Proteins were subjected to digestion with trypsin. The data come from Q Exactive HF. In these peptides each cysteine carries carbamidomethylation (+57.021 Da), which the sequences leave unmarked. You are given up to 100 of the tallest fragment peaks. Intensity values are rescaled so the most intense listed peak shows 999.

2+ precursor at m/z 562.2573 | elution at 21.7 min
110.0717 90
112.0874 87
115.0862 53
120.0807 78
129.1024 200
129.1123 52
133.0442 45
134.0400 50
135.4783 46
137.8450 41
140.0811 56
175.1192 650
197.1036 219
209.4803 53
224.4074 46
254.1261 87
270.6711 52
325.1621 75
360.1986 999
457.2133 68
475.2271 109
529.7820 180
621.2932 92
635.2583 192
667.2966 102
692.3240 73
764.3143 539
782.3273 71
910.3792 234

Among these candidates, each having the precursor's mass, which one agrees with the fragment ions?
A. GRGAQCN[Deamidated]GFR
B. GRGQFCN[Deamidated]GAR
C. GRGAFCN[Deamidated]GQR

(C)
For the b and y ions, the match counts are 3 for A, 2 for B and 7 for C.

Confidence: high
Peak identities: 112.0874 = Imm-R-NH3; 120.0807 = Imm-F; 129.1123 = Imm-R; 133.0442 = Imm-C(cam); 175.1192 = y1; 197.1036 = b2-NH3; 254.1261 = b3-NH3; 325.1621 = b4-NH3; 360.1986 = y3; 457.2133 = y4-H2O; 475.2271 = y4; 635.2583 = y5; 764.3143 = b7; 782.3273 = y6; 910.3792 = y8